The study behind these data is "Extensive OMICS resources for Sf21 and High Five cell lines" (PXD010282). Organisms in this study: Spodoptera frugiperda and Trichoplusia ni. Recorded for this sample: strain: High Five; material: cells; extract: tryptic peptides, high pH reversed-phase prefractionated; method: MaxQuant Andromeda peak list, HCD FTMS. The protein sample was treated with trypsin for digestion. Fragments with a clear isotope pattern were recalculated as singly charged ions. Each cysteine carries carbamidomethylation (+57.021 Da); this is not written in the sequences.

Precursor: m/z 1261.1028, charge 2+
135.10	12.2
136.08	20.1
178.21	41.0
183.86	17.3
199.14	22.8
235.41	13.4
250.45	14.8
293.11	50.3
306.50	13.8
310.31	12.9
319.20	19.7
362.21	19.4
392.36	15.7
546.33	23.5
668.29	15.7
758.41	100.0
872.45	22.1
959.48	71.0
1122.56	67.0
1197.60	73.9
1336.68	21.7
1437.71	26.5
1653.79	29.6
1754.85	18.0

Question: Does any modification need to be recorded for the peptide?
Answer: Modifications to report: none.

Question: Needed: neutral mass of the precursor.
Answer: Neutral mass: 2520.191 Da; formula: (m/z − 1.00728) × 2.

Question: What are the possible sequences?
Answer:
#1 VVYEFETSETTLYSNPDNIATK (99%)

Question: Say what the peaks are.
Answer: y7 758.41; y9 959.48; y10 1122.56; int(YE) 293.11; y15 1653.79; y13 1437.71; y5 546.33; b2 199.14; y8 872.45; y12 1336.68; Imm-Y 136.08; y3 319.20; b3 362.21; y16 1754.85

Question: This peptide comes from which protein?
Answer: Heat shock 70 kDa protein 14 (SFRICE019243.2, A0A2H1WS87, Spodoptera frugiperda), residues 97 to 118 (other genes whose proteins hold it: 1).

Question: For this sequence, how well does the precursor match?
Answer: m/z calculated: 1261.1027. Resulting error: +0.1 ppm.

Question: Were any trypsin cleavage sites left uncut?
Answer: No missed sites.

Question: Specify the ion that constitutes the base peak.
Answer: The ion y7 accounts for m/z 758.41: the last 7 residues (PDNIATK), charge 1+.